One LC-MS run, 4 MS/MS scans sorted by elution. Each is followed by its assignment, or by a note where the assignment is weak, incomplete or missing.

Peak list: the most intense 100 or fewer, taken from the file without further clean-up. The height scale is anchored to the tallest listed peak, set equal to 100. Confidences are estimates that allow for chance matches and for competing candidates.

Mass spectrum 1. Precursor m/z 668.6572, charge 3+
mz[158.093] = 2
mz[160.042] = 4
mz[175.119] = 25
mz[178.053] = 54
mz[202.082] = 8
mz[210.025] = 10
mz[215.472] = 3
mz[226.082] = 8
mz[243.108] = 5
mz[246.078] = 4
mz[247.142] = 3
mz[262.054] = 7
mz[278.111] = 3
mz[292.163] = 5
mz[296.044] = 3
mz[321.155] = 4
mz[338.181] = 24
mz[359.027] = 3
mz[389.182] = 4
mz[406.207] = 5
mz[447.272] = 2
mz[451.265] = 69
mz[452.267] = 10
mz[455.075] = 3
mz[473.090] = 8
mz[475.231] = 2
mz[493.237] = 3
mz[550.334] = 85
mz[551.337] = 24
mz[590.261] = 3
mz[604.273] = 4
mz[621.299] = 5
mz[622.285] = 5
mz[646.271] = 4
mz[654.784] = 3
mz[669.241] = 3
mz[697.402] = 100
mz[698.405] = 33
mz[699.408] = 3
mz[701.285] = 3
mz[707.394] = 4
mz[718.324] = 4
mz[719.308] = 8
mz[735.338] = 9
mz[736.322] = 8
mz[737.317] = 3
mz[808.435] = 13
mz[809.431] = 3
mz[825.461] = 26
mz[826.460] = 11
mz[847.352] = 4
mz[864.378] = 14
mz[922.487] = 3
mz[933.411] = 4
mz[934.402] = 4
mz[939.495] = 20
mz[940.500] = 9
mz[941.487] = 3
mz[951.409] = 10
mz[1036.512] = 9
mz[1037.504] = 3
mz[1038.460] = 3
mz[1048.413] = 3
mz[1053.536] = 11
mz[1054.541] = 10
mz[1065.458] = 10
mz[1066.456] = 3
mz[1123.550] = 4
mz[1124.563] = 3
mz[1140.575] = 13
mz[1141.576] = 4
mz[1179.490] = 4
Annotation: 175.119 (y1), 338.181 (y2), 451.265 (y3), 550.334 (y4), 697.402 (y5), 825.461 (y6), 939.495 (y7), 1053.536 (y8), 1140.575 (y9), 292.163 (b2), 406.207 (b3), 493.237 (b4), 622.285 (b5), 736.322 (b6), 864.378 (b7), 951.409 (b8), 1065.458 (b9), 1179.490 (b10), 590.261 (b10^2+), 158.093 (y1-NH3), 321.155 (y2-NH3), 808.435 (y6-NH3), 922.487 (y7-NH3), 1036.512 (y8-NH3), 1123.550 (y9-NH3), 389.182 (b3-NH3), 475.231 (b4-H2O), 604.273 (b5-H2O), 718.324 (b6-H2O), 719.308 (b6-NH3), 847.352 (b7-NH3), 933.411 (b8-H2O), 934.402 (b8-NH3), 1048.413 (b9-NH3), 202.082 (internal NS), 243.108 (internal NQ), 247.142 (internal FV), 278.111 (internal YN), 452.267 (y3 M+1), 551.337 (y4 M+1), 698.405 (y5 M+1), 699.408 (y5 M+2), 809.431 (y6-NH3 M+1), 826.460 (y6 M+1), 940.500 (y7 M+1), 1054.541 (y8 M+1), 1066.456 (b9 M+1), 1124.563 (y9-NH3 M+1), 1141.576 (y9 M+1)
Best hit: KYNSQ(deam)NQSNNQFVLYR
Confidence: 0.50
Close rivals: KYNSQNQ(deam)SNNQFVLYR (0.30); KYNSQN(deam)QSNNQFVLYR (0.20)

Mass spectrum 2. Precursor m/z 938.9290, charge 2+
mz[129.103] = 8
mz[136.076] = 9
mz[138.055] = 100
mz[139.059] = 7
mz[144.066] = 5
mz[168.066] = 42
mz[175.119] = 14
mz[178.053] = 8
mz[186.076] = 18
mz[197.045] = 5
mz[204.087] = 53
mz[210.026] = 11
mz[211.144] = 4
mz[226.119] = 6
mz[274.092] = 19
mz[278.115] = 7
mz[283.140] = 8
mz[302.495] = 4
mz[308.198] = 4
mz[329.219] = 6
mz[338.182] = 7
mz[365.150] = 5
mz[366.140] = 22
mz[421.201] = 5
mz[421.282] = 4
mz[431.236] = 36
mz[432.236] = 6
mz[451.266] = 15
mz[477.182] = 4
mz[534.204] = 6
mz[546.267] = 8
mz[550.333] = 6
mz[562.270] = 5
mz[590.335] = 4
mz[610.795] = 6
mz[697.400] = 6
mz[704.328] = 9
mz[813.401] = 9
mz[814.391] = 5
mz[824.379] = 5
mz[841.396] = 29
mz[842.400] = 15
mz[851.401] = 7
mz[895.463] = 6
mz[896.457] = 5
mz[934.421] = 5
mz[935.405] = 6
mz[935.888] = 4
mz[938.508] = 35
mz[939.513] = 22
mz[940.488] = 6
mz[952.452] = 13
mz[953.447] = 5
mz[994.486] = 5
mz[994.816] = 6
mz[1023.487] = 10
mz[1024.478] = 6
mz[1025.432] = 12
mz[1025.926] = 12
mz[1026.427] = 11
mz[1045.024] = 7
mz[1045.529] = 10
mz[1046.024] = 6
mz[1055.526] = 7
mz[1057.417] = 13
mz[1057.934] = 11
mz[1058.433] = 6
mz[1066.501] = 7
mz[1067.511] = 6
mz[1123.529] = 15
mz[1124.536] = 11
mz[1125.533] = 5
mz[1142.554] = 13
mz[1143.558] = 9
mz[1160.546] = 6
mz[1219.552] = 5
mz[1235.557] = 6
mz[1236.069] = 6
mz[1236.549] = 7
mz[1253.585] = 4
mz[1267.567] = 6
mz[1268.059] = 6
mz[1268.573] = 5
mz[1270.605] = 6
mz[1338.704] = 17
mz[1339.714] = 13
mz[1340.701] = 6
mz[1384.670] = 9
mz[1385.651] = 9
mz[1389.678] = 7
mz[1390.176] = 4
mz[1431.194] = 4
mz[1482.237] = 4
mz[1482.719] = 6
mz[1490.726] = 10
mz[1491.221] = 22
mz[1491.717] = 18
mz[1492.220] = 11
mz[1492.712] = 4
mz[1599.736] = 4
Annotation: 175.119 (y1), 338.182 (y2), 451.266 (y3), 550.333 (y4), 697.400 (y5), 1055.526 (y8), 1142.554 (y9), 1270.605 (y10), 1384.670 (y11), 1599.736 (y13), 278.115 (b2), 365.150 (b3), 1253.585 (y10-NH3), 136.076 (imm Y), 1143.558 (y9 M+1)
Best hit: YNSQNQSNN(deam)Q(deam)FVLYR
Confidence: 0.35
Close rivals: YNSQNQSN(deam)NQ(deam)FVLYR (0.35); YNSQNQSN(deam)N(deam)QFVLYR (0.20)

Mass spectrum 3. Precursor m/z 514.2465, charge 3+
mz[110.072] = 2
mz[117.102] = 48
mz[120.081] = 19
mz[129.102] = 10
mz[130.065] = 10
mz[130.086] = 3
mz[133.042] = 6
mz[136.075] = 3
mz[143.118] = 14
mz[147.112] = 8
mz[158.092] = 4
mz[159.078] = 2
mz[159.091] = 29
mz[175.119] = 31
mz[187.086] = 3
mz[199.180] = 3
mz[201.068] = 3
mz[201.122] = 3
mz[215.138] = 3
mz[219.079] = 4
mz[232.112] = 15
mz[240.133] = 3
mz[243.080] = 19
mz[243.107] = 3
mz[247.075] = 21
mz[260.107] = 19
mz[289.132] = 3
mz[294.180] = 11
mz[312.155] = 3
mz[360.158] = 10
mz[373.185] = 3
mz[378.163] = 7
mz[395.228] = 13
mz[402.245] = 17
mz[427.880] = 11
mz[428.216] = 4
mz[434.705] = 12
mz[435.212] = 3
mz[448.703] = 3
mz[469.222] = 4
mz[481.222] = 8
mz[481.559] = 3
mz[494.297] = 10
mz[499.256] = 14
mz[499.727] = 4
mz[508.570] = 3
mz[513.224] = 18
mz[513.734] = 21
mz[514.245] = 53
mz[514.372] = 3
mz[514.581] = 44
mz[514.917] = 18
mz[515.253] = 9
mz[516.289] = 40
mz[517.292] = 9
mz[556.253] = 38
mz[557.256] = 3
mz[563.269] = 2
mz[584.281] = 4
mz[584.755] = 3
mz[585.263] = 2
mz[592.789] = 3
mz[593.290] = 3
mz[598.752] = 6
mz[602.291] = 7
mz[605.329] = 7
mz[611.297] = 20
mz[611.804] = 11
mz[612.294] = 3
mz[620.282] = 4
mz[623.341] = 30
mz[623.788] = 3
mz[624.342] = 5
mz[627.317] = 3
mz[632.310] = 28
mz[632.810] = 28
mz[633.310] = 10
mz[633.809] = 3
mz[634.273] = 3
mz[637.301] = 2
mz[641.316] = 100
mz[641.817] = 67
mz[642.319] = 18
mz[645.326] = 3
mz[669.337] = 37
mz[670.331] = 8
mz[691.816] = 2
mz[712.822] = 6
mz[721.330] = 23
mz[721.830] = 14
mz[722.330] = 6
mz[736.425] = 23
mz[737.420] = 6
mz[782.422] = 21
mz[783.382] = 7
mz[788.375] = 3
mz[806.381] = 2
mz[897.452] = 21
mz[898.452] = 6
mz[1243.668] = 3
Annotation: 175.119 (y1), 402.245 (y4), 516.289 (y5), 592.789 (y11^2+), 641.316 (y12^2+), 427.880 (y12^3+), 721.330 (y13^2+), 481.222 (y13^3+), 260.107 (b2), 158.092 (y1-NH3), 499.256 (y5-NH3), 584.281 (y11-NH3^2+), 632.310 (y12-H2O^2+), 712.822 (y13-NH3^2+), 232.112 (a2), 508.570 (prec-NH3^3+), 514.245 (prec^3+), 243.107 (internal NGA), 373.185 (internal PFAG), 120.081 (imm F), 133.042 (imm C(cam)), 428.216 (y12^3+ M+1), 481.559 (y13^3+ M+1), 514.581 (prec^3+ M+1), 514.917 (prec^3+ M+2), 515.253 (prec^3+ M+3), 517.292 (y5 M+1), 593.290 (y11^2+ M+1), 632.810 (y12-H2O^2+ M+1), 633.310 (y12-H2O^2+ M+2), 633.809 (y12-H2O^2+ M+3), 641.817 (y12^2+ M+1), 642.319 (y12^2+ M+2), 721.830 (y13^2+ M+1), 722.330 (y13^2+ M+2)
Best hit: VC(cam)PFAGILENGAVR and a calcium ion in place of two protons (+37.947 Da), position not fixed by the fragments
Confidence: 0.40
Close rivals: anything else (0.60)

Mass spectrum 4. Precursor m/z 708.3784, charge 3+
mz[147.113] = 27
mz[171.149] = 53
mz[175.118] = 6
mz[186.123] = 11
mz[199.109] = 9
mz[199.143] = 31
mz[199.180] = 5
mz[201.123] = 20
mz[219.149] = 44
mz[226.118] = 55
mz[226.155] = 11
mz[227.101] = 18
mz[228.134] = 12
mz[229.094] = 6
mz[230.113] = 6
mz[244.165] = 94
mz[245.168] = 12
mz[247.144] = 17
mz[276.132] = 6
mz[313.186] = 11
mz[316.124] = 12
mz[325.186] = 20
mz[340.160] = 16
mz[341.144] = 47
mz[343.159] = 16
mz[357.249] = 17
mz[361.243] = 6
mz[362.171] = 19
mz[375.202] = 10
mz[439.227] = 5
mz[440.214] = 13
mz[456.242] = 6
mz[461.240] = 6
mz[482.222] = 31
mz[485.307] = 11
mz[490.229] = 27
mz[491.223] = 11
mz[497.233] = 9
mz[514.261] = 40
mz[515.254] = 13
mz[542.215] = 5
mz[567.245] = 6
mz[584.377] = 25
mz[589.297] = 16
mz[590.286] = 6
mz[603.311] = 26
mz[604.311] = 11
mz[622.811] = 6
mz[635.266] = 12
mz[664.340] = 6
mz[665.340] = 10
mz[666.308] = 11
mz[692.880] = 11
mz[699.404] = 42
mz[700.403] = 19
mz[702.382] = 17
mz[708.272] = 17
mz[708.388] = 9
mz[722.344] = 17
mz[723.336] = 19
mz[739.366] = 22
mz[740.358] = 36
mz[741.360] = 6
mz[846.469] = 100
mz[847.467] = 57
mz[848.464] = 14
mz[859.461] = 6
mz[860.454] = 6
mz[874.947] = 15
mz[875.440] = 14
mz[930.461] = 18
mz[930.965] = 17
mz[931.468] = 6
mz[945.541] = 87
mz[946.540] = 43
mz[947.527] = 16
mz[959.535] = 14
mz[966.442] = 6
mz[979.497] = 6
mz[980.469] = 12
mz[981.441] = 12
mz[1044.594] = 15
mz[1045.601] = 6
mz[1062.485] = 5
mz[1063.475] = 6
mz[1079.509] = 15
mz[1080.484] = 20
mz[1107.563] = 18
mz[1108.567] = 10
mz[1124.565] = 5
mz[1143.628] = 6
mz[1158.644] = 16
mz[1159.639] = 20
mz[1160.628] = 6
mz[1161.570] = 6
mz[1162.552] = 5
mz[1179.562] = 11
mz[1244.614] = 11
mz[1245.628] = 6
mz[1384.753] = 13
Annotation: 147.113 (y1), 244.165 (y2), 357.249 (y3), 485.307 (y4), 584.377 (y5), 699.404 (y6), 846.469 (y7), 945.541 (y8), 1044.594 (y9), 1158.644 (y10), 604.311 (y16^3+), 199.143 (b2), 313.186 (b3), 514.261 (b5), 740.358 (b7), 1079.509 (b10), 226.155 (y2-H2O), 497.233 (b5-NH3), 722.344 (b7-H2O), 723.336 (b7-NH3), 1062.485 (b10-NH3), 171.149 (a2), 199.109 (internal PQ(deam)-CO), 219.149 (internal VF-CO), 226.118 (internal PQ), 227.101 (internal PQ(deam)), 228.134 (internal VQ), 229.094 (internal NN), 247.144 (internal VF), 316.124 (internal NNS), 340.160 (internal PQN), 343.159 (internal DVQ), 362.171 (internal VFD), 439.227 (internal PQNV), 456.242 (internal DVQI), 461.240 (internal VVFD), 490.229 (internal FDVQ), 245.168 (y2 M+1), 700.403 (y6 M+1), 741.360 (b7 M+1), 847.467 (y7 M+1), 848.464 (y7 M+2), 946.540 (y8 M+1), 1045.601 (y9 M+1), 1159.639 (y10 M+1)
Best hit: VVNNSPQ(deam)PQNVVFDVQIPK
Confidence: 0.30
Close rivals: VVNNSPQPQ(deam)NVVFDVQIPK (0.30); VVNNSPQPQN(deam)VVFDVQIPK (0.30); VVNN(deam)SPQPQNVVFDVQIPK (0.05)

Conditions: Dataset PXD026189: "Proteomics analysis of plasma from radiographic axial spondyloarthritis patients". Species: Homo sapiens. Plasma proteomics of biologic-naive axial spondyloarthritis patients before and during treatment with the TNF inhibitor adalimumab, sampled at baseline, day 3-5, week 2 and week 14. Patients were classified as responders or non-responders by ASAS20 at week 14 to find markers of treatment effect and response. The sample: material: depleted plasma; treatment: adalimumab; clinical group: axial spondyloarthritis, non-responder. Digestion: trypsin. Measured on Q Exactive HF.